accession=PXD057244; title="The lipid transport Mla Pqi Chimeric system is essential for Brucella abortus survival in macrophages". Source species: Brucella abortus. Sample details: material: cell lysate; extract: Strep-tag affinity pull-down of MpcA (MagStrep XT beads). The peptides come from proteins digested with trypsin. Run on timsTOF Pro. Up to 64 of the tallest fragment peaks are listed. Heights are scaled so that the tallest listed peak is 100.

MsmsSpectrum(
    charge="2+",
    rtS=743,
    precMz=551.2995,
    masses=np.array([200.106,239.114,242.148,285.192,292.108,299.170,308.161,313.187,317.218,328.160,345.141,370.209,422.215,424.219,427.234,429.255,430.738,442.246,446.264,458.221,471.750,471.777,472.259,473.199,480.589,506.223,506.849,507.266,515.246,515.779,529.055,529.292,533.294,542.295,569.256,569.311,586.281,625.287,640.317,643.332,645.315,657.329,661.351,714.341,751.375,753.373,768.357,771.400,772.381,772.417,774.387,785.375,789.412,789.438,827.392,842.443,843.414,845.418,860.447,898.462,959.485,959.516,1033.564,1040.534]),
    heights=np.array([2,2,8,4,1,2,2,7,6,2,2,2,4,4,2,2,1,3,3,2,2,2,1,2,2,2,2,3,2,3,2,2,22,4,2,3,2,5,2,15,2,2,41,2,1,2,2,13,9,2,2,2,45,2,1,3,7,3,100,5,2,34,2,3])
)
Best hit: AAVAQQSEIGK, near certain
Modified residues: none
Molecular formula: C46H80N14O17
Bonds covered: 9 of 10
Source protein: Adenylate kinase (adk, Q57CS9)
Position in protein: 37-47
Stretches of unproven order: G10-K11
Peak annotations:
y3 317.218
y4 446.264
y5 533.294
y6 661.351
y7 789.412
y8 860.447
y9 959.516
y10++ 515.779
b3 242.148
b4 313.187
b6 569.311
b8 785.375
b9 898.462
y6-H2O 643.332
y7-H2O 771.400
y7-NH3 772.381
y8-H2O 842.443
y8-NH3 843.414
y8-NH3++ 422.215
y9-NH3++ 471.750
y10-NH3++ 507.266
b5-NH3 424.219
b8-NH3 768.357
a4 285.192
precursor-H2O++ 542.295
internal VAQ 299.170
internal AQQ 328.160
internal QSE 345.141
internal AVAQ 370.209
internal QSEI 458.221
internal QQSE 473.199